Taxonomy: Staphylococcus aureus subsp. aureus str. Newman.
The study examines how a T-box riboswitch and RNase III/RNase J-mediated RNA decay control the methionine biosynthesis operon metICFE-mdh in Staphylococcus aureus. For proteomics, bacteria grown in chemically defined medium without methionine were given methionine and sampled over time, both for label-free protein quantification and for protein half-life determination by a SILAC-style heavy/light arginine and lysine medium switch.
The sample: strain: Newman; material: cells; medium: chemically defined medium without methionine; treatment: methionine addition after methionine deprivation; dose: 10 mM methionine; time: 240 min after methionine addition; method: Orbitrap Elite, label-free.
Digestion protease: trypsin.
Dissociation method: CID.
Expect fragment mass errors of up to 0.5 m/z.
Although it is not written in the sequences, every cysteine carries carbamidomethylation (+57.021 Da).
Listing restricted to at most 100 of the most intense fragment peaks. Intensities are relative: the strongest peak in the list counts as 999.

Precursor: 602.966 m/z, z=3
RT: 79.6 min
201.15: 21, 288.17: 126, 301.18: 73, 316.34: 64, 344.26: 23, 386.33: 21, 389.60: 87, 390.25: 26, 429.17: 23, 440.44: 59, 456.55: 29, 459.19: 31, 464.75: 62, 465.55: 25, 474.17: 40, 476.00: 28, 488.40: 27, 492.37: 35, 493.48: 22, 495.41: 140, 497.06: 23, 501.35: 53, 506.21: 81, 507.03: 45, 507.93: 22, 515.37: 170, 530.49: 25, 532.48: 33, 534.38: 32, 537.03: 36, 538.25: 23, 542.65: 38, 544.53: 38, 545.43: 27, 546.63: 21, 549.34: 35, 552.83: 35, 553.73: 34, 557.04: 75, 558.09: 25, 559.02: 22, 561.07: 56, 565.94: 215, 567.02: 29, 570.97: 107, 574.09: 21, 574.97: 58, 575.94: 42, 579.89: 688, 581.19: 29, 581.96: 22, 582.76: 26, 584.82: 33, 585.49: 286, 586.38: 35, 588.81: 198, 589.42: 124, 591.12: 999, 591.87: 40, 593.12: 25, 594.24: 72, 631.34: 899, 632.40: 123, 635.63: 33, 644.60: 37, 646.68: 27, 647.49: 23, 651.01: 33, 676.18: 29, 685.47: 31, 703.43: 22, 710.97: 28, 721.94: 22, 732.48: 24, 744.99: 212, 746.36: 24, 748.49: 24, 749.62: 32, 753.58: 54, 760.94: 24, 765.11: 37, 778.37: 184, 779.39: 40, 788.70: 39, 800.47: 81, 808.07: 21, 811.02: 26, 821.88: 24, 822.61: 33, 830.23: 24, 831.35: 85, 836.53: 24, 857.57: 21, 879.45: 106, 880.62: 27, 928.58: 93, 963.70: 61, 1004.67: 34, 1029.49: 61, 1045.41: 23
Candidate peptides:
* YHSLIADGATFPNCLK 99%
PTMs: only the fixed ones
Molecular formula: C81H123N21O24S
Monoisotopic mass: 1805.8771 Da
Intensity explained: 42%
Backbone bonds with an ion: 8 of 15
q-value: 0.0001
From protein: Para-aminobenzoate synthase component II (pabA, A0A0H3K6Q7)
Protein's organism: Staphylococcus aureus
Order taken from the database: Y1-H2, S3-L4, I5-D7, G8-A9, N13-L15
Marked peaks: 301.18 b2 | 389.60 y6^2 | 495.41 y9-18^2 | 501.35 b4 | 506.21 b10-18^2 | 515.37 b10^2 | 534.38 y4 | 579.89 b11-18^2 | 631.34 y5 | 632.40 y5 isotope | 744.99 y14-18^2 | 778.37 y6 | 779.39 y6 isotope | 800.47 b7 | 831.35 b15^2 | 879.45 y7 | 880.62 y7 isotope | 928.58 b9 | 1029.49 b10